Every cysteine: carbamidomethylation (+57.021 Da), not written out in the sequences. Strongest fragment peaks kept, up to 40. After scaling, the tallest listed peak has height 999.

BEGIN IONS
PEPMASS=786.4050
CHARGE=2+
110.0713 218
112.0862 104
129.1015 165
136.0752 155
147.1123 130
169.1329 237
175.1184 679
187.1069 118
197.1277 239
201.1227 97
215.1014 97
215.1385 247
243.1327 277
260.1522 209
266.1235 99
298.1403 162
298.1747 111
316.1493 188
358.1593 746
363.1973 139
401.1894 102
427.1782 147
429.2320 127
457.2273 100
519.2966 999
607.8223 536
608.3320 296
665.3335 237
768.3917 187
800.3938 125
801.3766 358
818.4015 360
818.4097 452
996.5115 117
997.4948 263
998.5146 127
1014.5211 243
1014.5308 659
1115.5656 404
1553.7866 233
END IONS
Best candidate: IEDVTPVPSDSTRR
Certainty: 0.99
Mods: none | Formula: C65H110N20O25 | Error: +0.2 ppm | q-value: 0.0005 | Protein match: Ribosomal 40S subunit protein S14A (DASC09_018370, A0AAV5QI88) | Position in protein: 121-134
Peak identities: immonium R-NH3 (112.0862); PV-CO internal (169.1329); y1 (175.1184); DV-CO internal (187.1069); PV internal (197.1277); VT internal (201.1227); DV internal (215.1014); a2 (215.1385); b2 (243.1327); DVT-H2O internal (298.1403); VTP internal (298.1747); DVT internal (316.1493); b3 (358.1593); y7-NH3++ (401.1894); a4 (429.2320); b4 (457.2273); y4 (519.2966); y11++ (607.8223); y12++ (665.3335); y7-H2O (800.3938); y7-NH3 (801.3766); y7 (818.4097); y9-H2O (996.5115); y9-NH3 (997.4948); y9 (1014.5308); y10 (1115.5656)

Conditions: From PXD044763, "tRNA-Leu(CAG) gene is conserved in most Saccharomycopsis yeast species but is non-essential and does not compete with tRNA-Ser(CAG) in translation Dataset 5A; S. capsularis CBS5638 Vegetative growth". Derived from Saccharomycopsis capsularis. Proteins were digested with trypsin. Spectra from Q Exactive. The software merged each recognised isotope cluster into one peak at charge 1.